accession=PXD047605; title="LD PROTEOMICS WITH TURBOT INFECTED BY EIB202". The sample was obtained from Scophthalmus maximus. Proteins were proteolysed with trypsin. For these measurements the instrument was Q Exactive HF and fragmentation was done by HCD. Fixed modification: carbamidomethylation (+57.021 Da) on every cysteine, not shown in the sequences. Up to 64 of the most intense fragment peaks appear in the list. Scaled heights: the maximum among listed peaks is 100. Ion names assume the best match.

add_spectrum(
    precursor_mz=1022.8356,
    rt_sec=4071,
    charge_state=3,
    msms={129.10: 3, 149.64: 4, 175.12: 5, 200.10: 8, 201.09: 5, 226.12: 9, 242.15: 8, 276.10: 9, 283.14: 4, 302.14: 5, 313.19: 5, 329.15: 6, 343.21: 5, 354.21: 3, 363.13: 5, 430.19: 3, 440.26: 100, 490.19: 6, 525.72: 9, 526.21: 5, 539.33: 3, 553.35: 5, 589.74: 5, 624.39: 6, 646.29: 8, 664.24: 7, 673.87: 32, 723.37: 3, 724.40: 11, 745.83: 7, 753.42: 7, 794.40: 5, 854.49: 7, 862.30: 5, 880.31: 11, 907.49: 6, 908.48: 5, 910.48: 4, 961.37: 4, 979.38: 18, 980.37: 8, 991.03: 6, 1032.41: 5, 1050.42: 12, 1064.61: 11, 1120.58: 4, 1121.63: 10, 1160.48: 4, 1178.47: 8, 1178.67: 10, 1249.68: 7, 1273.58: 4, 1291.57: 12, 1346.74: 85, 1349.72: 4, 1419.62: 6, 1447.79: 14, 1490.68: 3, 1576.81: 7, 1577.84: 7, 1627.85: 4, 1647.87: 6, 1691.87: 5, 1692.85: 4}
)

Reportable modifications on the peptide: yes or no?
Yes (oxidation on M1).

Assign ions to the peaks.
175.12 (y1+ +R), 343.21 (y3+ +PA), 440.26 (y4+ +P), 553.35 (y5+ +L), 624.39 (y6+ +A), 753.42 (y7+ +E), 854.49 (y8+ +T), 1064.61 (y10+ +PL), 1121.63 (y11+ +G), 1178.67 (y12+ +G), 1249.68 (y13+ +A), 1346.74 (y14+ +P), 673.87 (y14++), 1447.79 (y15+ +T), 724.40 (y15++), 1576.81 (y16+ +E), 1647.87 (y17+ +A), 276.10 (b2+ +M[+15.9949]Q), 363.13 (b3+ +S), 664.24 (b5+ +WD), 880.31 (b7+ +SE), 979.38 (b8+ +V), 1050.42 (b9+ +A), 1178.47 (b10+ +Q), 1291.57 (b11+ +L), 1419.62 (b12+ +Q), 1490.68 (b13+ +A), 862.30 (b7-H2O+), 961.37 (b8-H2O+), 1032.41 (b9-H2O+), 1160.48 (b10-H2O+), 200.10 (int. AQ), 201.09 (int. AE), 226.12 (int. PAG), 242.15 (int. QL), 283.14 (int. PAGG), 302.14 (int. AET), 313.19 (int. AQL), 329.15 (int. QAE), 430.19 (int. QAET)

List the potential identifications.
1. M[+15.9949]QSWDSEVAQLQAETPAGGPLTEALPPAR 99%